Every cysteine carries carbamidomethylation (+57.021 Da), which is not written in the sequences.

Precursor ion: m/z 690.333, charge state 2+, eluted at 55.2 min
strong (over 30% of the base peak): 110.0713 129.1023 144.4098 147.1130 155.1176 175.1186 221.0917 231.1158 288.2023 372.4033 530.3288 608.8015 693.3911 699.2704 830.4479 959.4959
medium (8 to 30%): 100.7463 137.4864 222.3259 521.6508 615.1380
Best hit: YGAEEHYLEIR (99%)
Formula: C62H90N16O20
Intensity explained: 55%
Cleavages seen: 8 of 10
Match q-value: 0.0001
Measured neutral mass: 1378.651 Da
Order not fixed by the main ion series: A3-E4, L8-E9
Labelled peaks:
110.0713  imm. H
175.1186  y1
221.0917  b2
288.2023  y2
530.3288  y4
608.8015  y10++
693.3911  y5
830.4479  y6
959.4959  y7

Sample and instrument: The sample was prepared from Sparus aurata. Sample details: material: liver; trial: overcrowding; time: 54 days. The sample was digested using trypsin. The instrument was Q Exactive.